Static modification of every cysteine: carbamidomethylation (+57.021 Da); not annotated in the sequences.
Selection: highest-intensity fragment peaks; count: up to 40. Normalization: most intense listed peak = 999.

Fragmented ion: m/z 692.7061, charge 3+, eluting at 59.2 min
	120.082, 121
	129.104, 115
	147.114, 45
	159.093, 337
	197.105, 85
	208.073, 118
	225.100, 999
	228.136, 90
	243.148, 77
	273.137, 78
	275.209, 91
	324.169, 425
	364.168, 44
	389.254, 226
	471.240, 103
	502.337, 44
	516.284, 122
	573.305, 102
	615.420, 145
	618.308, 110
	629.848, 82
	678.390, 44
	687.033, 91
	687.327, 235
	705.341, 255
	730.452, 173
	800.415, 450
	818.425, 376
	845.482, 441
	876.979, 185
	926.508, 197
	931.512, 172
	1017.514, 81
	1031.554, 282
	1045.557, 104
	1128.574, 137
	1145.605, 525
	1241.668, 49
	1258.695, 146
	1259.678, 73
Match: SHVFFSLINWDDLINKK
How sure: 0.99
Precursor error: +6.0 ppm
Intensity explained: 94%
Taxon: Homo sapiens
Order not fixed by the main ion series: S1-H2
Fragment ions:
	120.082, 121 [imm F]
	129.104, 115 [y1-18]
	147.114, 45 [y1]
	159.093, 337 [imm W]
	197.105, 85 [a2]
	208.073, 118 [?]
	225.100, 999 [b2]
	228.136, 90 [IN internal]
	243.148, 77 [NK internal]
	273.137, 78 [?]
	275.209, 91 [y2]
	324.169, 425 [b3]
	364.168, 44 [?]
	389.254, 226 [y3]
	471.240, 103 [b4]
	502.337, 44 [y4]
	516.284, 122 [y8^2]
	573.305, 102 [y9^2]
	615.420, 145 [y5]
	618.308, 110 [b5]
	629.848, 82 [y10^2]
	678.390, 44 [?]
	687.033, 91 [p-17^3]
	687.327, 235 [b6-18]
	705.341, 255 [b6]
	730.452, 173 [y6]
	800.415, 450 [b7-18]
	818.425, 376 [b7]
	845.482, 441 [y7]
	876.979, 185 [y14^2]
	926.508, 197 [y15^2]
	931.512, 172 [b8]
	1017.514, 81 [?]
	1031.554, 282 [y8]
	1045.557, 104 [b9]
	1128.574, 137 [y9-17]
	1145.605, 525 [y9]
	1241.668, 49 [y10-17]
	1258.695, 146 [y10]
	1259.678, 73 [?]

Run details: The sample was taken from Homo sapiens. Digest: trypsin. Peptide fragmentation: HCD.